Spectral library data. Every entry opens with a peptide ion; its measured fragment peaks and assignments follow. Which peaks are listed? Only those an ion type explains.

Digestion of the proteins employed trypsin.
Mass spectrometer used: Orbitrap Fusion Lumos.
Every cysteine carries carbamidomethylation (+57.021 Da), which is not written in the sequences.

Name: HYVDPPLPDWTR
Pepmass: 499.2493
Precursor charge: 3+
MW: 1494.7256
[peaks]
136.075 : 23 = imm. Y,
175.119 : 10 = y1,
183.149 : 14 = PL-CO internal,
211.144 : 11 = PL internal,
213.087 : 4 = DP internal,
301.128 : 3 = b2,
312.156 : 6 = VDP internal,
462.247 : 32 = y3,
475.219 : 11 = YVDP internal,
497.213 : 6 = b4-H2O,
515.225 : 56 = b4,
577.273 : 14 = y4,
584.286 : 4 = a5,
612.277 : 51 = b5,
657.305 : 6 = y5-NH3,
674.326 : 100 = y5,
787.405 : 4 = y6,
884.457 : 4 = y7
//
Chance of being right: 99%

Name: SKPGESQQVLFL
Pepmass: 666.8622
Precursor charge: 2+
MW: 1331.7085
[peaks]
120.080 : 100 = imm. F,
132.102 : 8 = y1,
216.135 : 37 = b2,
261.160 : 15 = y2-H2O,
279.171 : 65 = y2,
284.124 : 15 = PGE internal,
344.157 : 7 = SQQ internal,
371.157 : 10 = PGES internal,
443.226 : 6 = SQQV internal,
627.274 : 51 = PGESQQ internal,
714.338 : 18 = b7,
824.385 : 5 = b8-H2O,
825.377 : 7 = b8-NH3,
842.403 : 82 = b8,
913.470 : 33 = a9,
923.458 : 8 = b9-H2O,
924.447 : 17 = b9-NH3,
941.465 : 75 = b9,
1026.553 : 5 = a10,
1036.543 : 7 = b10-H2O,
1037.532 : 9 = b10-NH3,
1054.553 : 54 = b10
//
Chance of being right: 99%

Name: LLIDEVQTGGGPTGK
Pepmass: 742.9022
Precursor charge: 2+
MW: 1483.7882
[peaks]
129.102 : 19 = y1-H2O,
130.086 : 9 = y1-NH3,
147.112 : 18 = y1,
199.180 : 100 = a2,
200.139 : 9 = VQ-CO internal,
201.122 : 11 = ID-CO internal,
204.135 : 10 = y2,
227.175 : 81 = b2,
228.134 : 12 = VQ internal,
229.118 : 29 = ID internal,
245.077 : 14 = DE internal,
342.203 : 10 = LID internal,
358.162 : 32 = IDE internal,
402.234 : 41 = y4,
457.229 : 16 = IDEV internal,
459.256 : 22 = y5,
471.241 : 13 = LIDE internal,
516.278 : 22 = y6,
573.297 : 57 = y7,
674.345 : 77 = y8,
784.390 : 19 = y9-H2O,
785.378 : 46 = y9-NH3,
802.397 : 42 = y9,
901.466 : 33 = y10,
1030.510 : 29 = y11,
1145.539 : 89 = y12,
1258.618 : 39 = y13
//
Chance of being right: 99%